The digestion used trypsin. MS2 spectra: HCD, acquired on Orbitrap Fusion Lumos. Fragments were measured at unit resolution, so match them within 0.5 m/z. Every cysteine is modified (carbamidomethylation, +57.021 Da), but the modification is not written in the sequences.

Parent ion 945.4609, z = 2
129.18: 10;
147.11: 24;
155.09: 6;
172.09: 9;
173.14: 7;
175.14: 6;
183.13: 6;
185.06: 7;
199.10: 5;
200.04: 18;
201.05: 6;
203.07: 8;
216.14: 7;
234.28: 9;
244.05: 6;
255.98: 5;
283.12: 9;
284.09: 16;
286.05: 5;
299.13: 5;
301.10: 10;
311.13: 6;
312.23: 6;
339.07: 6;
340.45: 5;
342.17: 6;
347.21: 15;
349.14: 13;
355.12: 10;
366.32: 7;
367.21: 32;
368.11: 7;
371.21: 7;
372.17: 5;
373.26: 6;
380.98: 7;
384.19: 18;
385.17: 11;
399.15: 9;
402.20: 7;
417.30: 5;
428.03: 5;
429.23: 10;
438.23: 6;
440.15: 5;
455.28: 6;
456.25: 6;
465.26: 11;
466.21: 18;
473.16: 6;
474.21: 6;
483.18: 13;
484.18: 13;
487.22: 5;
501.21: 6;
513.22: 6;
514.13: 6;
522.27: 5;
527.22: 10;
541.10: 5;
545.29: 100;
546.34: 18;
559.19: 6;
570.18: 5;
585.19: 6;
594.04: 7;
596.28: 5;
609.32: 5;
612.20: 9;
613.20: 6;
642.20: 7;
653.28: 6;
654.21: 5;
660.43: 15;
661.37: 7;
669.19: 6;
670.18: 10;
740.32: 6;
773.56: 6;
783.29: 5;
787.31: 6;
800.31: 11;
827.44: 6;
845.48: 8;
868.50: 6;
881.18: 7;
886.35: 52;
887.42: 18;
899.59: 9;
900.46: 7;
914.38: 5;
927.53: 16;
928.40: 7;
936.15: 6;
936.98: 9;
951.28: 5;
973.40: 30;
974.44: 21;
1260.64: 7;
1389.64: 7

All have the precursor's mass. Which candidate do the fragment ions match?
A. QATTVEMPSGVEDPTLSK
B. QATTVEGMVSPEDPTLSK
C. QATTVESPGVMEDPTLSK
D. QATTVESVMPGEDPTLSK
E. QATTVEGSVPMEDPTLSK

B (QATTVEGMVSPEDPTLSK).

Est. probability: 0.99
Peak annotations: y5 (545.29), y8 (886.35), y9 (973.40), y1 (147.11), y9 isotope (974.44), b4-H2O (384.19), y5 isotope (546.34), b2 (200.04), y8 isotope (887.42), b3-NH3 (284.09), y6 (660.43), y3 (347.21), b5-NH3 (484.18), b5-H2O (483.18), b8-H2O (800.31), b7-NH3 (670.18), b3 (301.10), y5-H2O (527.22), a2 (172.09), b6-H2O (612.20), b3-H2O (283.12), y2 (234.28), y6 isotope (661.37), y2-H2O (216.14), y13 (1389.64), b4 (402.20), y12 (1260.64), b5 (501.21), a5 (473.16), b2-NH3 (183.13), b7-H2O (669.19), y9^2+ (487.22)